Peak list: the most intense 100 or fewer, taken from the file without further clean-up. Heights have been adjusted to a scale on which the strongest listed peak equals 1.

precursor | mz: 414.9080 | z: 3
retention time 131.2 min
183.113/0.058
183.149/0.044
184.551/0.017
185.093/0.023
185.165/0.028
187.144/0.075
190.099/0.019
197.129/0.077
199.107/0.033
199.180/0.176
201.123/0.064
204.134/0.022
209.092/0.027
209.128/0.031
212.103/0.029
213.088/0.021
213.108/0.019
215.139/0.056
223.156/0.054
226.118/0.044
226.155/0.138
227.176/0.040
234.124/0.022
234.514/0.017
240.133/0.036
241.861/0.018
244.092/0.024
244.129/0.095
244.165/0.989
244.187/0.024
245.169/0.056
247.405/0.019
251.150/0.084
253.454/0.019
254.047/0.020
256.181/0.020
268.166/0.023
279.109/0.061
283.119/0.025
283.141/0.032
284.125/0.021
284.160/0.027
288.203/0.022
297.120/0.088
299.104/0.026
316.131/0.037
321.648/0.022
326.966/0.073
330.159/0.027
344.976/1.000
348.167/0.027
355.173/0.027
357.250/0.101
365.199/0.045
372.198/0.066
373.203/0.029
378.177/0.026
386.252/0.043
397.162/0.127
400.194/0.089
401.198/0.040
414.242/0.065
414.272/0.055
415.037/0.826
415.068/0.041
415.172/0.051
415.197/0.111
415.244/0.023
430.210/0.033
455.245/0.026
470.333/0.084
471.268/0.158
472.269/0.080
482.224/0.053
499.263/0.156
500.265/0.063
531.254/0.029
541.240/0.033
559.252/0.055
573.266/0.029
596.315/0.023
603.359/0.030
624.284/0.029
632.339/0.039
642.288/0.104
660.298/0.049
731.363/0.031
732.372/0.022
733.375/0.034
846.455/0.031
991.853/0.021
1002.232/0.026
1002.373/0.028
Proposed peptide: DKWETLLIPK
Estimated confidence: 0.99
Next best: n/a
Modified residues: none; Molecular formula: C59H95N13O16; Monoisotopic mass: 1241.7020 Da; Error: +0.2 ppm; Matched intensity: 26%; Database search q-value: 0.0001
Interpreted peaks: 226.118 b(2)-H2O, 226.155 y(2)-H2O, 244.129 b(2), 244.165 y(2), 245.169 y(2) isotope, 321.648 b(5)-H2O++, 357.250 y(3), 430.210 b(3), 470.333 y(4), 531.254 a(4), 541.240 b(4)-H2O, 559.252 b(4), 642.288 b(5)-H2O, 660.298 b(5)

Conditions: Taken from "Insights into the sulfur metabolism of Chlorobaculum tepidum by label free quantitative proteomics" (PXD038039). Material from Chlorobaculum tepidum TLS was analysed. The sample: material: whole cell lysate; time: 20 hours post incubation. The sample was digested using trypsin. These are HCD spectra.